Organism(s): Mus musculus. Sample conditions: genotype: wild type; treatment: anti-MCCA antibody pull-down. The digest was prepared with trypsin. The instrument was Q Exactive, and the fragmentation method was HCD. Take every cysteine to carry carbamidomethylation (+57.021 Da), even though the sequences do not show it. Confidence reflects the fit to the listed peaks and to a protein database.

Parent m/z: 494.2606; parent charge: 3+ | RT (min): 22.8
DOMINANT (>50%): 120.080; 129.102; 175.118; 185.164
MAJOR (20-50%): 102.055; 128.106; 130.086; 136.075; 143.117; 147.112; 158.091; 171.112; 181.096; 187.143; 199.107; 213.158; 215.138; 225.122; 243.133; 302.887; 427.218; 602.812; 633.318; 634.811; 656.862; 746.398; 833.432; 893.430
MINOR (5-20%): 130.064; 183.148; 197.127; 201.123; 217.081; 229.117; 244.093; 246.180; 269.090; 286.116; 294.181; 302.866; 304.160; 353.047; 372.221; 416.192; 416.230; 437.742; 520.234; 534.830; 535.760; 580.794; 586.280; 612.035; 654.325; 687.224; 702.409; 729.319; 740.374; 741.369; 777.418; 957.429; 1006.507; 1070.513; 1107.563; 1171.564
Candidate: VLPTIDLSTM[Oxidation]PQK, carrying a sodium ion in place of a proton (+21.982 Da) at an undetermined site [0.90]
Organism: Mus musculus
Interpreted peaks: {"129.102": "y1-H2O", "130.086": "y1-NH3", "147.112": "y1", "185.164": "a2", "213.158": "b2", "372.221": "y3", "535.760": "y9(2+)", "586.280": "y10(2+)", "602.812": "y11-CH4SO(2+)", "634.811": "y11(2+)", "893.430": "y8-CH4SO", "957.429": "y8", "1070.513": "y9", "1107.563": "y10-CH4SO", "1171.564": "y10"}